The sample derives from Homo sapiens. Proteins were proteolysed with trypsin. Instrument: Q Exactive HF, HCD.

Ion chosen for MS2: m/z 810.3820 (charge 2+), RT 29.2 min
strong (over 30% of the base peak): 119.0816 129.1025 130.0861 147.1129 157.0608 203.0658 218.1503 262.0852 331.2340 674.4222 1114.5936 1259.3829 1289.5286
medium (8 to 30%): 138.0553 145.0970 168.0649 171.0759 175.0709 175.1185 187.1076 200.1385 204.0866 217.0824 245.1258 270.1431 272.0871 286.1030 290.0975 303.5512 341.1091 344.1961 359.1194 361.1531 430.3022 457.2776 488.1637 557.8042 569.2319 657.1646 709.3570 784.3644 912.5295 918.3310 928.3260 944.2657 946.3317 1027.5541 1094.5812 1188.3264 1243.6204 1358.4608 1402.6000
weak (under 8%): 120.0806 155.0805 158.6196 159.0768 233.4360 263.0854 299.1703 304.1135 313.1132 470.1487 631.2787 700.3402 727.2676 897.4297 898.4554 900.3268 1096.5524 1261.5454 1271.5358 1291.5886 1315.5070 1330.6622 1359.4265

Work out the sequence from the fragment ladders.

The precursor's neutral mass is 1618.749 Da, given m/z 810.3820 and charge 2+.

With water plus a proton (19.018) as the starting point, the y ladder from the C-terminus reads:
y1 147.1129: +128.0951 = K
y2 218.1503: +71.0374 = A
y3 331.2340: +113.0837 = L/I
y4 430.3022: +99.0682 = V
y6 674.4222: +244.1200 = a gap that may be F + P, or L/I + M (this step gives no order)
y8 912.5295: +238.1073 = a gap that may be H + T (this step gives no order)
y9 1027.5541: +115.0246 = D
y10 1114.5936: +87.0395 = S
y11 1243.6204: +129.0268 = E
y12 1330.6622: +87.0418 = S
What remains between the final y ion and the whole peptide (MH+)? 289.09 = unidentified residues

b-ion series, N-terminus onward, starting at 1.007 (a proton):
b2 203.0658: +202.0585 = a gap that may be A + M, or D + S (this step gives no order)
b3 290.0975: +87.0317 = S
b? 946.3317: +656.2342 = unidentified residues
b? 1289.5286: +343.1969 = unidentified residues
b? 1402.6000: +113.0714 = L/I
Going from the last b ion to the whole peptide (MH+ minus water): 199.15 = a gap that may be A + K (this step gives no order)

Partial sequence: [202.0585 Da]SSESD[238.1073 Da][244.1200 Da]VLAK. L is written for L/I.

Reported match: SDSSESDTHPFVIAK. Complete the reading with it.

- SD: calculated 202.059, observed 202.0585
- TH: calculated 238.107, observed 238.1073
- PF: calculated 244.121, observed 244.1200
Peptide mass: 1618.747 Da (calculated).

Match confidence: very strong
Annotated peaks: 147.1129: y1 | 218.1503: y2 | 331.2340: y3 | 430.3022: y4 | 674.4222: y6 | 912.5295: y8 | 1027.5541: y9 | 1114.5936: y10 | 557.8042: y10 2+ | 1243.6204: y11 | 1330.6622: y12 | 709.3570: y13 2+ | 203.0658: b2 | 290.0975: b3 | 946.3317: b9 | 1289.5286: b12 | 1402.6000: b13 | 129.1025: y1-H2O | 130.0861: y1-NH3 | 200.1385: y2-H2O | 700.3402: y13-H2O 2+ | 272.0871: b3-H2O | 359.1194: b4-H2O | 488.1637: b5-H2O | 928.3260: b9-H2O | 175.0709: a2 | 217.0824: int(SE) | 286.1030: int(SSE-H2O) | 304.1135: int(SSE) | 344.1961: int(PFV) | 457.2776: int(PFVI) | 120.0806: immonium F